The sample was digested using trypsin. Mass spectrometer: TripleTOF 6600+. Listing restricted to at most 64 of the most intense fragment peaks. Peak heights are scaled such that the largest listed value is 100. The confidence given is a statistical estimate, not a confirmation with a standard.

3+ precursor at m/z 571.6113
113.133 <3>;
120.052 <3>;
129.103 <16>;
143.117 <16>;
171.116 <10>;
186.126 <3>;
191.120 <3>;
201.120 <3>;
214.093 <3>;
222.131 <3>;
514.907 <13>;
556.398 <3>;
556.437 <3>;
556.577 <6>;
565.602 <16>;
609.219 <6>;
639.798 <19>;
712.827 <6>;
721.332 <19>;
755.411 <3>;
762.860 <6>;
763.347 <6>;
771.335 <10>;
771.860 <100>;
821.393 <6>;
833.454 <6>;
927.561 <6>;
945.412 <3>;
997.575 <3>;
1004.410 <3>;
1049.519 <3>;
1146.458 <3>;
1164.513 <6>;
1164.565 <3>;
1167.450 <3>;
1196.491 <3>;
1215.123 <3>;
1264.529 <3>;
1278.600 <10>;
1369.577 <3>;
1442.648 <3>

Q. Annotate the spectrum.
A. 833.45 = y7 | 1049.52 = y9 | 1164.57 = y10 | 1278.60 = y11 | 639.80 = y11^2 | 721.33 = y12^2 | 771.86 = y13^2 | 514.91 = y13^3 | 821.39 = y14^2 | 171.12 = b2 | 129.10 = y1-H2O | 712.83 = y12-NH3^2 | 762.86 = y13-H2O^2 | 763.35 = y13-NH3^2 | 143.12 = a2 | 565.60 = precursor-H2O^3

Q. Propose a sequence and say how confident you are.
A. AVTYNDESWAEATKK (prob. 0.99)